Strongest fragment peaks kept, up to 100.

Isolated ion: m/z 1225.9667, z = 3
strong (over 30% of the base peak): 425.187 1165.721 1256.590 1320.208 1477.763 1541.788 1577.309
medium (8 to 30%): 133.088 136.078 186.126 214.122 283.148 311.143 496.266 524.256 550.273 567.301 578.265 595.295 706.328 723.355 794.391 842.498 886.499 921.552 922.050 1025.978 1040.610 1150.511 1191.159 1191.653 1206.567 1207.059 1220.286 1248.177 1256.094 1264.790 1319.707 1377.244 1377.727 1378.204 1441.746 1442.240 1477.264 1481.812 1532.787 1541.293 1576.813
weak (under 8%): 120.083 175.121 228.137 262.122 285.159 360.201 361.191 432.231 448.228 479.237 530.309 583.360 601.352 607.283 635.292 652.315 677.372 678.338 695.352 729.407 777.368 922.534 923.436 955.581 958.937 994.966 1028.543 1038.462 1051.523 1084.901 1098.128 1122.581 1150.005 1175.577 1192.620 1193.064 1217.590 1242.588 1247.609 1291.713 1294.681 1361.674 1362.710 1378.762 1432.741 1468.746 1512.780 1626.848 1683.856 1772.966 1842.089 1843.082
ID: YFNVAGAAEDGSIGEDHTPETHLVPIILQAGLGQR
Posterior probability: 99%
Elemental formula: C162H251N45O53; Calculated mass: 3674.8329 Da; Intensity explained: 80%; Bonds covered: 23 of 34; Neutral mass: 3674.878 Da; Order not fixed by the main ion series: Y1-F2, G11-I13, G14-E15, H17-T18, P19-H22, P25-I26, G31-L32, G33-Q34
Fragment matches: 120.083 -> F immonium | 136.078 -> Y immonium | 175.121 -> y1 | 186.126 -> internal-NV-CO | 214.122 -> internal-NV | 228.137 -> internal-VAG | 262.122 -> internal-FN | 283.148 -> a2 | 285.159 -> internal-NVA | 311.143 -> b2 | 360.201 -> y3 | 361.191 -> internal-FNV | 425.187 -> b3 | 432.231 -> internal-FNVA | 524.256 -> b4 | 530.309 -> y5 | 567.301 -> a5 | 578.265 -> b5-NH3 | 583.360 -> y11^2 | 595.295 -> b5 | 601.352 -> y6 | 635.292 -> b6-NH3 | 652.315 -> b6 | 677.372 -> internal-PETHLV | 706.328 -> b7-NH3 | 723.355 -> b7 | 729.407 -> y7 | 777.368 -> b8-NH3 | 794.391 -> b8 | 842.498 -> y8 | 921.552 -> y17^2 | 922.050 -> y17^2 13C | 923.436 -> b9 | 955.581 -> y9 | 1038.462 -> b10 | 1040.610 -> y19^2 | 1098.128 -> y20^2 | 1122.581 -> y33^3 | 1150.005 -> b22^2 | 1150.511 -> b22^2 13C | 1165.721 -> y11 | 1191.159 -> y22^2 | 1191.653 -> y22^2 13C | 1206.567 -> b23^2 | 1207.059 -> b23^2 13C | 1220.286 -> precursor-NH3^3 | 1256.094 -> b24^2 | 1256.590 -> b24^2 13C | 1264.790 -> y12 | 1319.707 -> y25^2 | 1320.208 -> y25^2 13C | 1377.244 -> y26^2 | 1432.741 -> y27-H2O^2 | 1441.746 -> y27^2 | 1442.240 -> y27^2 13C | 1468.746 -> y28-NH3^2 | 1477.264 -> y28^2 | 1477.763 -> y28^2 13C | 1512.780 -> y29^2 | 1532.787 -> y30-NH3^2 | 1541.293 -> y30^2 | 1541.788 -> y30^2 13C | 1576.813 -> y31^2 | 1577.309 -> y31^2 13C | 1842.089 -> y17 | 1843.082 -> y17 13C

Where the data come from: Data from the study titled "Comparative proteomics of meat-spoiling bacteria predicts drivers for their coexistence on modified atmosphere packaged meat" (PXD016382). The sample: material: bacterial cells; medium: meat simulation medium; time: exponential growth phase. The sample was digested using trypsin. Mass spectrometer Q Exactive HF-X, fragmentation HCD.